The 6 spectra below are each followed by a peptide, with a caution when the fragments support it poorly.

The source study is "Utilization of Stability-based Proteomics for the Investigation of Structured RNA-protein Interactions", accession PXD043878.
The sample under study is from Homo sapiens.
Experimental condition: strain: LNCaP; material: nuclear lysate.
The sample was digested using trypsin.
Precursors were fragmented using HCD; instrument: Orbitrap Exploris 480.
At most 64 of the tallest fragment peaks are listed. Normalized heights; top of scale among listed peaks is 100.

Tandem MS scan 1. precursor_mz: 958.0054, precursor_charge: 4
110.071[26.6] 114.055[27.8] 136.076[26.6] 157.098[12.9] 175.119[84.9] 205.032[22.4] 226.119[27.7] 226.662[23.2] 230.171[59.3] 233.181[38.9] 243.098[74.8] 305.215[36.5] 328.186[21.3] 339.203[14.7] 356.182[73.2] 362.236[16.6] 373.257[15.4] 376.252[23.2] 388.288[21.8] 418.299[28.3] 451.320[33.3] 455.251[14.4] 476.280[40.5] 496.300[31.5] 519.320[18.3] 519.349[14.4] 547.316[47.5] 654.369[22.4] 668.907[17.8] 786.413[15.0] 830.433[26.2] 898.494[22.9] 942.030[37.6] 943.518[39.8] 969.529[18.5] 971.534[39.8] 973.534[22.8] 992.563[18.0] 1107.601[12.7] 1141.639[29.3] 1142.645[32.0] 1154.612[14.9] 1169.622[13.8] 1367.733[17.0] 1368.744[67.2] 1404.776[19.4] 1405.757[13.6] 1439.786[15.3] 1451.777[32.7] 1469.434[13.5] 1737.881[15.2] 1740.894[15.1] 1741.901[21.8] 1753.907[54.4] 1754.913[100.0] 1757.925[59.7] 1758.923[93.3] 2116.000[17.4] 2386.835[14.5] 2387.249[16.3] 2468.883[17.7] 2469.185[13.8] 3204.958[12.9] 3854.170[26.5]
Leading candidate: (tmtpro)-LTGVNDK(tmtpro)M(ox)AEYTNSAGVPSLNAALMHTLQR via the M+2 peak (more likely than not, 70%); or (tmtpro)-LTGVNDK(tmtpro)M(ox)AEYTN(deam)SAGVPSLNAALMHTLQR via the M+1 peak (less likely, 15%)
Fragment annotation (first sequence):
110.071[26.6](immonium H) 114.055[27.8](none) 136.076[26.6](immonium Y) 157.098[12.9](none) 175.119[84.9](y1) 205.032[22.4](none) 226.119[27.7](none) 226.662[23.2](none) 230.171[59.3](none) 233.181[38.9](none) 243.098[74.8](none) 305.215[36.5](intact tag) 328.186[21.3](none) 339.203[14.7](none) 356.182[73.2](none) 362.236[16.6](none) 373.257[15.4](none) 376.252[23.2](none) 388.288[21.8](none) 418.299[28.3](b1) 451.320[33.3](none) 455.251[14.4](none) 476.280[40.5](none) 496.300[31.5](none) 519.320[18.3](none) 519.349[14.4](b2) 547.316[47.5](none) 654.369[22.4](y5) 668.907[17.8](b7^2) 786.413[15.0](none) 830.433[26.2](none) 898.494[22.9](y7) 942.030[37.6](none) 943.518[39.8](none) 969.529[18.5](y8) 971.534[39.8](none) 973.534[22.8](none) 992.563[18.0](none) 1107.601[12.7](none) 1141.639[29.3](none) 1142.645[32.0](none) 1154.612[14.9](y10) 1169.622[13.8](none) 1367.733[17.0](none) 1368.744[67.2](none) 1404.776[19.4](none) 1405.757[13.6](none) 1439.786[15.3](none) 1451.777[32.7](y13) 1469.434[13.5](none) 1737.881[15.2](none) 1740.894[15.1](none) 1741.901[21.8](none) 1753.907[54.4](b28-H2O^2) 1754.913[100.0](none) 1757.925[59.7](none) 1758.923[93.3](none) 2116.000[17.4](none) 2386.835[14.5](none) 2387.249[16.3](none) 2468.883[17.7](none) 2469.185[13.8](none) 3204.958[12.9](none) 3854.170[26.5](none)

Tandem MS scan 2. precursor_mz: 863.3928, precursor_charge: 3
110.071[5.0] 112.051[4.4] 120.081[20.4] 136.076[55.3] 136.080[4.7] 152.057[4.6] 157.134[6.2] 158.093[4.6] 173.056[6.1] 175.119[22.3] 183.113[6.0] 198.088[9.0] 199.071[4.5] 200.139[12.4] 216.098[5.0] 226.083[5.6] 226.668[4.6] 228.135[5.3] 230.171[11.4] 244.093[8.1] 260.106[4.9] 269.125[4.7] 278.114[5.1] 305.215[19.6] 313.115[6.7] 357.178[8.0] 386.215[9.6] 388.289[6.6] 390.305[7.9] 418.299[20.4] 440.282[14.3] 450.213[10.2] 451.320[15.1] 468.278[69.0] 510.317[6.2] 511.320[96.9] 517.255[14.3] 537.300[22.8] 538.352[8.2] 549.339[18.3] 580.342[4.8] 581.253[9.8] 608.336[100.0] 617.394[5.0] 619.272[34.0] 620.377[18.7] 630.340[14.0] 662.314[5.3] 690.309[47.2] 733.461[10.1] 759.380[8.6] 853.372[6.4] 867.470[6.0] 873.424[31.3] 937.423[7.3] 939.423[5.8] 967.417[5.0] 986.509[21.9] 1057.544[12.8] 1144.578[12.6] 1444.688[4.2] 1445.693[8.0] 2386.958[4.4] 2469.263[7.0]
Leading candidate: (tmtpro)-YC(triox)AYNIGDQSAINELMQM(ox)R (more likely than not, 80%); or (tmtpro)-YC(triox)AYNIGDQSAINELM(ox)QMR (less likely, 5%)
Fragment annotation (first sequence):
110.071[5.0](none) 112.051[4.4](none) 120.081[20.4](none) 136.076[55.3](immonium Y) 136.080[4.7](none) 152.057[4.6](none) 157.134[6.2](none) 158.093[4.6](y1-NH3) 173.056[6.1](none) 175.119[22.3](y1) 183.113[6.0](none) 198.088[9.0](none) 199.071[4.5](none) 200.139[12.4](none) 216.098[5.0](none) 226.083[5.6](none) 226.668[4.6](none) 228.135[5.3](none) 230.171[11.4](none) 244.093[8.1](none) 260.106[4.9](none) 269.125[4.7](none) 278.114[5.1](none) 305.215[19.6](intact tag) 313.115[6.7](none) 357.178[8.0](int. INE) 386.215[9.6](y3-CH4SO) 388.289[6.6](none) 390.305[7.9](none) 418.299[20.4](none) 440.282[14.3](a1) 450.213[10.2](y3) 451.320[15.1](none) 468.278[69.0](b1) 510.317[6.2](none) 511.320[96.9](none) 517.255[14.3](y4-CH4SO) 537.300[22.8](none) 538.352[8.2](none) 549.339[18.3](none) 580.342[4.8](none) 581.253[9.8](y4) 608.336[100.0](none) 617.394[5.0](none) 619.272[34.0](b2) 620.377[18.7](none) 630.340[14.0](y5-CH4SO) 662.314[5.3](a3) 690.309[47.2](b3) 733.461[10.1](none) 759.380[8.6](y6-CH4SO) 853.372[6.4](b4) 867.470[6.0](none) 873.424[31.3](y7-CH4SO) 937.423[7.3](y7) 939.423[5.8](a5) 967.417[5.0](b5) 986.509[21.9](y8-CH4SO) 1057.544[12.8](y9-CH4SO) 1144.578[12.6](y10-CH4SO) 1444.688[4.2](y13-CH4SO) 1445.693[8.0](none) 2386.958[4.4](none) 2469.263[7.0](none)

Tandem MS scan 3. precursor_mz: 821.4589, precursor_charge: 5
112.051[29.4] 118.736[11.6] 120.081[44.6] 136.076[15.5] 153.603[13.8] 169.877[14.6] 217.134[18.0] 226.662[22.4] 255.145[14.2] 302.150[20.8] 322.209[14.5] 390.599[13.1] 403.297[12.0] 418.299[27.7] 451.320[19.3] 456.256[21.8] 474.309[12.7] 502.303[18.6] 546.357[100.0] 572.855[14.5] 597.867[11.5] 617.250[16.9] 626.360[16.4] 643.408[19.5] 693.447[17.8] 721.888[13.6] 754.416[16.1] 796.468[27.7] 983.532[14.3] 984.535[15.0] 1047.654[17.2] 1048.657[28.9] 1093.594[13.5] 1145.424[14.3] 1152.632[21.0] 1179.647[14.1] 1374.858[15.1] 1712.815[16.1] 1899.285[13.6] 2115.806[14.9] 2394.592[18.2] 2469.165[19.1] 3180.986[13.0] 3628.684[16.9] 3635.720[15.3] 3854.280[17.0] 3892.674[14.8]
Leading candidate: (tmtpro)-LQPPPPLPFGLGGFPPPPGVSPAEAAGVGEGLGLGLPSPR via the M+2 peak (about even, 60%); or anything else (about even, 40%)
Fragment annotation:
112.051[29.4](none) 118.736[11.6](none) 120.081[44.6](immonium F) 136.076[15.5](none) 153.603[13.8](none) 169.877[14.6](none) 217.134[18.0](none) 226.662[22.4](none) 255.145[14.2](y2-NH3) 302.150[20.8](int. PFG) 322.209[14.5](none) 390.599[13.1](none) 403.297[12.0](none) 418.299[27.7](b1) 451.320[19.3](none) 456.256[21.8](y4) 474.309[12.7](none) 502.303[18.6](int. PPPPL) 546.357[100.0](b2) 572.855[14.5](none) 597.867[11.5](none) 617.250[16.9](none) 626.360[16.4](y6) 643.408[19.5](b3) 693.447[17.8](none) 721.888[13.6](none) 754.416[16.1](none) 796.468[27.7](y8) 983.532[14.3](none) 984.535[15.0](none) 1047.654[17.2](b7) 1048.657[28.9](b7 M+1) 1093.594[13.5](none) 1145.424[14.3](none) 1152.632[21.0](y12) 1179.647[14.1](none) 1374.858[15.1](none) 1712.815[16.1](none) 1899.285[13.6](none) 2115.806[14.9](none) 2394.592[18.2](none) 2469.165[19.1](none) 3180.986[13.0](none) 3628.684[16.9](none) 3635.720[15.3](none) 3854.280[17.0](none) 3892.674[14.8](none)

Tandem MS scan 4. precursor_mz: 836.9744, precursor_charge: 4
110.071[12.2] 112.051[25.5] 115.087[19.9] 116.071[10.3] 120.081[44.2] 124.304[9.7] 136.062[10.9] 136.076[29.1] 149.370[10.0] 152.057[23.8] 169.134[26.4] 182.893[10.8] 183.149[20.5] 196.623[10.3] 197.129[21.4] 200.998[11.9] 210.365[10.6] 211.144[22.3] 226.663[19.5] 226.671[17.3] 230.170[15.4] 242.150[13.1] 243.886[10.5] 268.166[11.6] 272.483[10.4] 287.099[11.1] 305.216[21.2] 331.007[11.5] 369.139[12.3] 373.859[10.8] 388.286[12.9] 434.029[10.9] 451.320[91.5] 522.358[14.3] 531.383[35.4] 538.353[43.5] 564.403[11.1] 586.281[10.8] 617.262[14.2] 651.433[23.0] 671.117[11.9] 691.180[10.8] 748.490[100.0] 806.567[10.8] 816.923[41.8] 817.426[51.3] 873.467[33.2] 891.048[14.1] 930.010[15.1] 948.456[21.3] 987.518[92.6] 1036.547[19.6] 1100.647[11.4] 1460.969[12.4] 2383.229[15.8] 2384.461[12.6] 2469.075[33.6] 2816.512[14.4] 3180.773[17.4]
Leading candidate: (tmtpro)-SLSPDEERLVSDIIDPVALEIPLSK(tmtpro) via the M+1 peak (highly likely, 90%)
Share of listed intensity explained: 40%
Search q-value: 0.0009
Order not shown by the fragments: S1-D12, P16-I21
Fragment annotation:
110.071[12.2](none) 112.051[25.5](none) 115.087[19.9](none) 116.071[10.3](none) 120.081[44.2](none) 124.304[9.7](none) 136.062[10.9](none) 136.076[29.1](none) 149.370[10.0](none) 152.057[23.8](none) 169.134[26.4](none) 182.893[10.8](none) 183.149[20.5](none) 196.623[10.3](none) 197.129[21.4](none) 200.998[11.9](none) 210.365[10.6](none) 211.144[22.3](none) 226.663[19.5](none) 226.671[17.3](none) 230.170[15.4](none) 242.150[13.1](none) 243.886[10.5](none) 268.166[11.6](int. PVA) 272.483[10.4](none) 287.099[11.1](none) 305.216[21.2](intact tag) 331.007[11.5](none) 369.139[12.3](none) 373.859[10.8](none) 388.286[12.9](none) 434.029[10.9](none) 451.320[91.5](y1) 522.358[14.3](none) 531.383[35.4](none) 538.353[43.5](y2) 564.403[11.1](none) 586.281[10.8](none) 617.262[14.2](none) 651.433[23.0](y3) 671.117[11.9](none) 691.180[10.8](none) 748.490[100.0](y4) 806.567[10.8](none) 816.923[41.8](b12^2) 817.426[51.3](b12^2 M+1) 873.467[33.2](b13^2) 891.048[14.1](none) 930.010[15.1](b14^2) 948.456[21.3](none) 987.518[92.6](b15^2) 1036.547[19.6](none) 1100.647[11.4](none) 1460.969[12.4](none) 2383.229[15.8](none) 2384.461[12.6](none) 2469.075[33.6](none) 2816.512[14.4](none) 3180.773[17.4](none)

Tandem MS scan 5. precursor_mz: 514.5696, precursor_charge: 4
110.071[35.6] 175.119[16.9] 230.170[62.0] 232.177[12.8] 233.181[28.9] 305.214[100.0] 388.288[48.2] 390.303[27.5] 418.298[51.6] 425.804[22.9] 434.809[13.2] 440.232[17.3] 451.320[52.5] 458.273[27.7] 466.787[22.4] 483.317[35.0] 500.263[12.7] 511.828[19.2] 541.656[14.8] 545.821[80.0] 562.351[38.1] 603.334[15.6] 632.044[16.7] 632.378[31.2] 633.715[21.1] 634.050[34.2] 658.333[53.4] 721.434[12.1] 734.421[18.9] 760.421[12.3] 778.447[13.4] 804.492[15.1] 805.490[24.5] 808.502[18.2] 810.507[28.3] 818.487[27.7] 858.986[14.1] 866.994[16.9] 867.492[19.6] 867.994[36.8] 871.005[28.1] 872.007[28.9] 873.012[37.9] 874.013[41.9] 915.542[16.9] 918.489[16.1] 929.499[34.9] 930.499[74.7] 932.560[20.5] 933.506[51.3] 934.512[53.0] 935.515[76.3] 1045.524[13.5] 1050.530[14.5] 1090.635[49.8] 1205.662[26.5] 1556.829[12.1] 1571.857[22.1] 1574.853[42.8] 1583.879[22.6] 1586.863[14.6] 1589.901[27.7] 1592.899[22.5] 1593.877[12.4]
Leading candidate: (tmtpro)-IK(tmtpro)N(deam)GTPPMRK(tmtpro) (almost certain, 99%)
Share of listed intensity explained: 33%
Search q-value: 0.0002
Order not shown by the fragments: P6-R9
Fragment annotation:
110.071[35.6](none) 175.119[16.9](none) 230.170[62.0](none) 232.177[12.8](none) 233.181[28.9](none) 305.214[100.0](intact tag) 388.288[48.2](none) 390.303[27.5](a1) 418.298[51.6](b1) 425.804[22.9](b2^2) 434.809[13.2](none) 440.232[17.3](none) 451.320[52.5](y1) 458.273[27.7](y5-NH3^2) 466.787[22.4](y5^2) 483.317[35.0](b3^2) 500.263[12.7](none) 511.828[19.2](b4^2) 541.656[14.8](none) 545.821[80.0](y7^2) 562.351[38.1](b5^2) 603.334[15.6](y8^2) 632.044[16.7](none) 632.378[31.2](none) 633.715[21.1](none) 634.050[34.2](none) 658.333[53.4](none) 721.434[12.1](y3-NH3) 734.421[18.9](none) 760.421[12.3](none) 778.447[13.4](none) 804.492[15.1](none) 805.490[24.5](none) 808.502[18.2](none) 810.507[28.3](none) 818.487[27.7](y4-NH3) 858.986[14.1](none) 866.994[16.9](none) 867.492[19.6](none) 867.994[36.8](none) 871.005[28.1](none) 872.007[28.9](none) 873.012[37.9](none) 874.013[41.9](none) 915.542[16.9](y5-NH3) 918.489[16.1](none) 929.499[34.9](none) 930.499[74.7](none) 932.560[20.5](y5) 933.506[51.3](none) 934.512[53.0](none) 935.515[76.3](none) 1045.524[13.5](none) 1050.530[14.5](none) 1090.635[49.8](y7) 1205.662[26.5](y8) 1556.829[12.1](none) 1571.857[22.1](none) 1574.853[42.8](none) 1583.879[22.6](none) 1586.863[14.6](none) 1589.901[27.7](none) 1592.899[22.5](none) 1593.877[12.4](none)

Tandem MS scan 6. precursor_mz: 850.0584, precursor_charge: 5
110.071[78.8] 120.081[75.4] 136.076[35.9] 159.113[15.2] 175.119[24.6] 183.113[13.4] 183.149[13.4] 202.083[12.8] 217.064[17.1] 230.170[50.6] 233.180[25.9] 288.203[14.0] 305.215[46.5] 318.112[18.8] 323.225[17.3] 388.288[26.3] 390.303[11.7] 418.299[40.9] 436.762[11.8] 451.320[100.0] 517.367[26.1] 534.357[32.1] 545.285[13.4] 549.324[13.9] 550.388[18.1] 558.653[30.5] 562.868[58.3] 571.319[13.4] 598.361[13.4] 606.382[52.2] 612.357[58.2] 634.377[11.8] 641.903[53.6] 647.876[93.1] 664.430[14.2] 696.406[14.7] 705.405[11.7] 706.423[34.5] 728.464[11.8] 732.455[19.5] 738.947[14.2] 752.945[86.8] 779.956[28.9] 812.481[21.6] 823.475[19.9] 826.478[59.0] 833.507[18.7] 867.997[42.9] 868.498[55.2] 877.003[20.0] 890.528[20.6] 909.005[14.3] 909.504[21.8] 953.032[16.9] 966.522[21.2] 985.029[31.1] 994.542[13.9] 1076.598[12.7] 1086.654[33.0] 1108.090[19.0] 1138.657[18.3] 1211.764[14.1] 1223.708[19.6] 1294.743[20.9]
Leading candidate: (tmtpro)-LVSQTGPVHAPIFTM(ox)SVEVDGNSFEASGPSK(tmtpro)K(tmtpro) via the M+1 peak (highly likely, 95%)
Share of listed intensity explained: 72%
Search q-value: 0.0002
Order not shown by the fragments: S3-Q4, P7-V8, M15-E18, G21-N22, P29-K31
Fragment annotation:
110.071[78.8](immonium H) 120.081[75.4](immonium F) 136.076[35.9](none) 159.113[15.2](none) 175.119[24.6](none) 183.113[13.4](none) 183.149[13.4](none) 202.083[12.8](int. NS) 217.064[17.1](none) 230.170[50.6](none) 233.180[25.9](none) 288.203[14.0](none) 305.215[46.5](intact tag) 318.112[18.8](none) 323.225[17.3](none) 388.288[26.3](none) 390.303[11.7](a1) 418.299[40.9](b1) 436.762[11.8](none) 451.320[100.0](y1) 517.367[26.1](b2) 534.357[32.1](y4^2) 545.285[13.4](none) 549.324[13.9](y10^3) 550.388[18.1](none) 558.653[30.5](none) 562.868[58.3](y5^2) 571.319[13.4](none) 598.361[13.4](none) 606.382[52.2](y6^2) 612.357[58.2](b9^2) 634.377[11.8](none) 641.903[53.6](y7^2) 647.876[93.1](b10^2) 664.430[14.2](none) 696.406[14.7](b11^2) 705.405[11.7](none) 706.423[34.5](y8^2) 728.464[11.8](none) 732.455[19.5](b4) 738.947[14.2](none) 752.945[86.8](b12^2) 779.956[28.9](y9^2) 812.481[21.6](none) 823.475[19.9](y10^2) 826.478[59.0](b13^2) 833.507[18.7](b5) 867.997[42.9](b14-H2O^2) 868.498[55.2](b14-H2O^2 M+1) 877.003[20.0](b14^2) 890.528[20.6](b6) 909.005[14.3](y12^2) 909.504[21.8](y12^2 M+1) 953.032[16.9](none) 966.522[21.2](y13^2) 985.029[31.1](b16-H2O^2) 994.542[13.9](none) 1076.598[12.7](none) 1086.654[33.0](b8) 1108.090[19.0](b18^2) 1138.657[18.3](none) 1211.764[14.1](y6) 1223.708[19.6](b9) 1294.743[20.9](b10)